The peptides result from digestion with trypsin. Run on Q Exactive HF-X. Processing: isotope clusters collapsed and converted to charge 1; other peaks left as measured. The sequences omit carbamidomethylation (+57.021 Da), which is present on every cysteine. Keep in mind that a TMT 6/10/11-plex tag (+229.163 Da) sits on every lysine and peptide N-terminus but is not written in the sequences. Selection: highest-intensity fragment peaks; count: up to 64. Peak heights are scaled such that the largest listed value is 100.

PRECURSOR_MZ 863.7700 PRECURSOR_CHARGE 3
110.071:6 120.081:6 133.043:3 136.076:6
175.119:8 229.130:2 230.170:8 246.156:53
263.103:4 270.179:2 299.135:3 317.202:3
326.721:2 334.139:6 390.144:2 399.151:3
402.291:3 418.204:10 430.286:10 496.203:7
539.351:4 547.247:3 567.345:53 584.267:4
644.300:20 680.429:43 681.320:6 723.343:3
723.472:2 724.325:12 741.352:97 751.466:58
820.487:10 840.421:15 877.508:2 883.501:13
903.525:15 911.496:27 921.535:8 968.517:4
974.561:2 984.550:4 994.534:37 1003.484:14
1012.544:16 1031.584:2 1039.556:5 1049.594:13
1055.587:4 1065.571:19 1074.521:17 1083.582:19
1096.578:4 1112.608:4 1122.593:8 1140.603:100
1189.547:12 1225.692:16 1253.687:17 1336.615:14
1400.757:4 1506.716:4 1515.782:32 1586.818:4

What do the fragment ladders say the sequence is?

For the precursor at m/z 863.7700 in charge state 3+, the neutral mass is 2588.288 Da.

y series, C-terminal end first, starting from the mass of water plus a proton (19.018):
y1 175.119: +156.101 = R
y2 246.156: +71.037 = A
y4 418.204: +172.048 = a gap that fits D + G (order open)
y5 547.247: +129.043 = E
y6 644.300: +97.053 = P
y7 741.352: +97.052 = P
y8 840.421: +99.069 = V
y9 1003.484: +163.063 = Y
y10 1074.521: +71.037 = A
y11 1189.547: +115.026 = D
y12 1336.615: +147.068 = F
y14 1506.716: +170.101 = a gap that fits A + V, or G + L/I (order open)
What is left from the last y ion to MH+: 1082.58 = a gap (residues unknown)

From the N-terminus, the b series, with one proton (1.007) as its origin:
b1 317.202: +316.195 = S with the terminal +229.16
b2 430.286: +113.084 = L/I
b3 567.345: +137.059 = H
b4 680.429: +113.084 = L/I
b5 751.466: +71.037 = A
b6 911.496: +160.030 = C(+57.02)
b7 1012.544: +101.048 = T
b8 1083.582: +71.038 = A
b9 1140.603: +57.021 = G
b10 1253.687: +113.084 = L/I
b11 1400.757: +147.070 = F
b12 1515.782: +115.025 = D
b13 1586.818: +71.036 = A

These steps get as far as SLHLACTAGLFDAYVPPE<172.048>AR, leaving the gaps open. Mass does not tell L from I, so L stands for either.

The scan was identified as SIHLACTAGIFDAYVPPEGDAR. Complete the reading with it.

172.048 = GD (calculated 172.048)
Whole peptide: calculated 2588.290 Da, measured 2588.288.

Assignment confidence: confident, 99%
Fragment ions:
* 1140.603 = b(9)
* 741.352 = y(7)
* 751.466 = b(5)
* 567.345 = b(3)
* 246.156 = y(2)
* 680.429 = b(4)
* 994.534 = b(7)-18
* 1515.782 = b(12)
* 911.496 = b(6)
* 644.300 = y(6)
* 1083.582 = b(8)
* 1065.571 = b(8)-18
* 1253.687 = b(10)
* 1074.521 = y(10)
* 1225.692 = a(10)
* 1012.544 = b(7)
* 840.421 = y(8)
* 1336.615 = y(12)
* 1003.484 = y(9)
* 883.501 = a(6)
* 1189.547 = y(11)
* 724.325 = y(7)-17
* 418.204 = y(4)
* 430.286 = b(2)
* 230.170 = cleaved tag
* 1122.593 = b(9)-18
* 175.119 = y(1)
* 496.203 = int. PPEGD
* 136.076 = immonium Y
* 110.071 = immonium H
* 334.139 = int. FDA
* 120.081 = immonium F
* 1586.818 = b(13)
* 263.103 = int. FD
* 984.550 = a(7)
* 1400.757 = b(11)
* 1112.608 = a(9)
* 1506.716 = y(14)
* 539.351 = a(3)
* 1055.587 = a(8)
* 723.343 = y(7)-18
* 133.043 = immonium C(cam)
* 547.247 = y(5)
* 317.202 = b(1)
* 399.151 = int. PEGD
* 402.291 = a(2)
* 723.472 = a(5)
* 390.144 = int. CTAG
* 229.130 = y(2)-17